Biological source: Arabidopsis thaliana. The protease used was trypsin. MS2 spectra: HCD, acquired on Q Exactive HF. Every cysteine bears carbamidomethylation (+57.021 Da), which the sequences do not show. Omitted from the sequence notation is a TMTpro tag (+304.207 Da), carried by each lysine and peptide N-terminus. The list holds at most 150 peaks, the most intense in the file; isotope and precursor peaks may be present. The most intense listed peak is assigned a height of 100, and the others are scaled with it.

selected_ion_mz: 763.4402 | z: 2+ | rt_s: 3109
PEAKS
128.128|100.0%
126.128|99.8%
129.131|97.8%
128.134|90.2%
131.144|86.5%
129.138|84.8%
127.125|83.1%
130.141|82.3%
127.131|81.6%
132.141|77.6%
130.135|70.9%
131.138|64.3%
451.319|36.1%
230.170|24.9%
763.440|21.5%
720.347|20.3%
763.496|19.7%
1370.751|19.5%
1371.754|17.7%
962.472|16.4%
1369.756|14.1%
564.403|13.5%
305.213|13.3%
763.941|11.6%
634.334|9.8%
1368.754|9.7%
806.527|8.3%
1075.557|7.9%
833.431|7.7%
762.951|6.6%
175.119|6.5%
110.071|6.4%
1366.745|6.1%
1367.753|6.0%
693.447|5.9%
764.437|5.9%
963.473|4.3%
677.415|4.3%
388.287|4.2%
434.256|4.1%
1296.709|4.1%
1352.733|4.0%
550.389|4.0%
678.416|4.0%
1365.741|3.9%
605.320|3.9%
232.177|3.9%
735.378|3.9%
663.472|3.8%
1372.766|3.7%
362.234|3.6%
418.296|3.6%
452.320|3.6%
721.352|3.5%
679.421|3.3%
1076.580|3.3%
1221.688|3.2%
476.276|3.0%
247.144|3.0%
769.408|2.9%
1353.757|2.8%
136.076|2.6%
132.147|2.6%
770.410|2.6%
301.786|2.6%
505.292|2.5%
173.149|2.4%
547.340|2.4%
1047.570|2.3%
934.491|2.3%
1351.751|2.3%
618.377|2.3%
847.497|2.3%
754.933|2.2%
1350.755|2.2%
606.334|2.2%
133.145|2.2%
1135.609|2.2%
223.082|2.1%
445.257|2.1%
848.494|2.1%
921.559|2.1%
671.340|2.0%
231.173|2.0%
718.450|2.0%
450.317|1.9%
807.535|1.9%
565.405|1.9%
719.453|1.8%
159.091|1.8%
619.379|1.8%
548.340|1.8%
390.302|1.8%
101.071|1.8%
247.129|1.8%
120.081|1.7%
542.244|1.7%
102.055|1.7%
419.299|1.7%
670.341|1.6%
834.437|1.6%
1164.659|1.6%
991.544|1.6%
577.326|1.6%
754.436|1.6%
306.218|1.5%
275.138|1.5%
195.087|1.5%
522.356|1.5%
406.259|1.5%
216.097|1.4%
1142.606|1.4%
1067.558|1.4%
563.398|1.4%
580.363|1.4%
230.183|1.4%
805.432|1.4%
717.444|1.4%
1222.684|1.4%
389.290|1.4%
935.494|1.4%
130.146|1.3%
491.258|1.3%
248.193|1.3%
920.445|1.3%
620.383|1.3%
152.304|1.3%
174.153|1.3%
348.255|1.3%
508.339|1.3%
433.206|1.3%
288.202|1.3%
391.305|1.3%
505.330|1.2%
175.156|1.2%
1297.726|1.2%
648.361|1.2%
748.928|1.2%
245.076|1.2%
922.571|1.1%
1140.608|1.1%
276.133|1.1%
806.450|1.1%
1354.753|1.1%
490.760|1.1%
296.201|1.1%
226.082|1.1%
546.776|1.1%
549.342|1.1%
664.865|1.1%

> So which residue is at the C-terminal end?
Lysine, K.

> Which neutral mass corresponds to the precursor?
1524.866 Da, from (m/z − 1.00728) × 2.

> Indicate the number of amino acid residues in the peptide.
8 residues in total.

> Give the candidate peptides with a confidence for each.
- GNEDLELK 99%

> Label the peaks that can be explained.
451.32 is y1; 564.40 is y2; 693.45 is y3; 806.53 is y4; 921.56 is y5; 362.23 is b1; 476.28 is b2; 605.32 is b3; 720.35 is b4; 833.43 is b5; 962.47 is b6; 1075.56 is b7; 577.33 is a3; 805.43 is a5; 754.44 is precursor-H2O^2; 763.44 is precursor^2; 102.06 is imm(E); 305.21 is cleaved tag; 126.13 is reporter; 127.13 is reporter; 127.13 is reporter; 128.13 is reporter; 128.13 is reporter; 129.13 is reporter; 129.14 is reporter; 130.14 is reporter; 130.14 is reporter; 130.15 is reporter; 131.14 is reporter; 131.14 is reporter; 132.14 is reporter; 132.15 is reporter; 133.15 is reporter; 306.22 is cleaved tag 13C; 452.32 is y1 13C; 565.41 is y2 13C; 721.35 is b4 13C; 754.93 is precursor-H2O^2 13C; 763.94 is precursor^2 13C; 764.44 is precursor^2 13C2; 807.54 is y4 13C; 834.44 is b5 13C; 922.57 is y5 13C; 963.47 is b6 13C
Probable co-eluting peptide: IEAVEPEK, 2+, precursor 761.95. Ions: 547.34 is b2; 580.36 is y2; 618.38 is b3; 677.42 is y3; 717.44 is b4; 806.45 is y4